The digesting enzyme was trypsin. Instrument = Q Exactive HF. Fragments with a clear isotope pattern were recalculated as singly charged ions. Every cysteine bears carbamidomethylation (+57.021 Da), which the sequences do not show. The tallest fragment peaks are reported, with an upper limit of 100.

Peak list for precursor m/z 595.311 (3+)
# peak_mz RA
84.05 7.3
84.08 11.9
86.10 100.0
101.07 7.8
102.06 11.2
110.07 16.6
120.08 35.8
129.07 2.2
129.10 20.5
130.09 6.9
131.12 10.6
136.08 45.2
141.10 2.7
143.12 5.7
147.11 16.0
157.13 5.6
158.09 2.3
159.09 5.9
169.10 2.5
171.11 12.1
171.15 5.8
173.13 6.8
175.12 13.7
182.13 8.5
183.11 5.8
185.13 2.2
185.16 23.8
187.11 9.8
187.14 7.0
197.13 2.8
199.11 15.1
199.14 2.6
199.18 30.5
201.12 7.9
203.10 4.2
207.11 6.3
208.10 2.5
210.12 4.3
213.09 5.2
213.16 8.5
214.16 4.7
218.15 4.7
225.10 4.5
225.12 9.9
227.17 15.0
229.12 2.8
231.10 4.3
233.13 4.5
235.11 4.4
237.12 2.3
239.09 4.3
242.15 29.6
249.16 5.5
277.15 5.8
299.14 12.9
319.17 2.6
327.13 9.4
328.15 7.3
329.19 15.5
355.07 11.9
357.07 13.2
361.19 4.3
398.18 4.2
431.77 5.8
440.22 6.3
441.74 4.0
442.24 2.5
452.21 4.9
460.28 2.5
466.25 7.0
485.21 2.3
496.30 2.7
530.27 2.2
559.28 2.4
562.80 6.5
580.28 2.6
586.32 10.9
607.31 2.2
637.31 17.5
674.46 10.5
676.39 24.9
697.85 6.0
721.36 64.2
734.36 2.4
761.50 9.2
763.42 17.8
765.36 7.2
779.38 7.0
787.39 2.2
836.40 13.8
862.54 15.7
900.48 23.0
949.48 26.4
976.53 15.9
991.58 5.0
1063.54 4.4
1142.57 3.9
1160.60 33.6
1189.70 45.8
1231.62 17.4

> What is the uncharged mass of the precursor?
In daltons, 1782.911, from (m/z − 1.00728) × 3.

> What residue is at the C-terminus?
R = arginine.

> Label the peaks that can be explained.
m/z 175.12: y1 +R
m/z 329.19: y3 +PG
m/z 466.25: y4 +H
m/z 676.39: y6 +PI
m/z 763.42: y7 +S
m/z 900.48: y8 +H
m/z 1063.54: y9 +Y
m/z 1160.60: y10 +P
m/z 1231.62: y11 +A
m/z 697.85: y12²⁺ +Y
m/z 779.38: y13²⁺ +Y
m/z 227.17: b2 +IL
m/z 158.09: y1-NH3
m/z 441.74: y8-H2O²⁺
m/z 442.24: y8-NH3²⁺
m/z 1142.57: y10-H2O
m/z 607.31: y11-H2O²⁺
m/z 199.18: a2
m/z 440.22: int(LYY)
m/z 485.21: int(PYHS)
m/z 86.10: immonium L/I
m/z 110.07: immonium H
m/z 136.08: immonium Y

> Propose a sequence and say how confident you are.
{"ILYYAPYHSPIHPGR": "90%"}

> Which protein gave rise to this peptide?
RTA1 domain protein (SMACR_03520, A0A8S9A5E0), residues 103 to 117.